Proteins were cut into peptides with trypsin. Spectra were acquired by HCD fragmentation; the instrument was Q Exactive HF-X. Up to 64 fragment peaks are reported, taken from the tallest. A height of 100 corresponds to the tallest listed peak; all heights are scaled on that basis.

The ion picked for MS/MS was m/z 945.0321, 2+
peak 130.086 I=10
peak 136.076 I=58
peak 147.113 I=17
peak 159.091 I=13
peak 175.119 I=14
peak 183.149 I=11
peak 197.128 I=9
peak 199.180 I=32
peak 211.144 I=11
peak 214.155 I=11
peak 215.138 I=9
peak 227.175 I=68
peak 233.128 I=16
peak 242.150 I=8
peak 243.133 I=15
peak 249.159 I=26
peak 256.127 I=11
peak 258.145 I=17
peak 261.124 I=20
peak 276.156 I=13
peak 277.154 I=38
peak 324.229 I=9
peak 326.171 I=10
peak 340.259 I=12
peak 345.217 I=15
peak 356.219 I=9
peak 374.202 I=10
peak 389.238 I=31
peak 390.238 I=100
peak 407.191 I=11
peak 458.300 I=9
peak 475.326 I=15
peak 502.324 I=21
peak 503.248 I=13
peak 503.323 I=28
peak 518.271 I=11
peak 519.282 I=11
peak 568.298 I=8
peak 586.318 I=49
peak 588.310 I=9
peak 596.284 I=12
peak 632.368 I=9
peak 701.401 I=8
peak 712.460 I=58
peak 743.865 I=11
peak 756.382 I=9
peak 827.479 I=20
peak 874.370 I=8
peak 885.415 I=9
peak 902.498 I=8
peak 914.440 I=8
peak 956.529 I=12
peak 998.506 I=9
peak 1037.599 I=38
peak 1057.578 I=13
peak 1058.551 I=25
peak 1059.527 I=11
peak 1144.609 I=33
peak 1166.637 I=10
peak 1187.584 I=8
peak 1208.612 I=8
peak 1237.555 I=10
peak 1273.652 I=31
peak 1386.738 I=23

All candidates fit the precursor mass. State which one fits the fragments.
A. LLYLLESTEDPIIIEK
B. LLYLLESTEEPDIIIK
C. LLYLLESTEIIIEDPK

The answer is A, LLYLLESTEDPIIIEK. Matched ions (b and y): 14 for A, 10 for B and 10 for C.

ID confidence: 0.99
Matched peaks: y1 +K = 147.113, y2 +E = 276.156, y3 +I = 389.238, y4 +I = 502.324, y6 +PI = 712.460, y7 +D = 827.479, y8 +E = 956.529, y9 +T = 1057.578, y10 +S = 1144.609, y11 +E = 1273.652, y12 +L = 1386.738, b2 +LL = 227.175, b3 +Y = 390.238, b4 +L = 503.323, y1-NH3 = 130.086, y2-H2O = 258.145, a2 = 199.180, a4 = 475.326, PI-CO internal = 183.149, PI internal = 211.144, LE-CO internal = 215.138, LE internal = 243.133, LY-CO internal = 249.159, LY internal = 277.154, PII internal = 324.229, DPI internal = 326.171, III internal = 340.259, LLE internal = 356.219, YLLE internal = 519.282, immonium Y = 136.076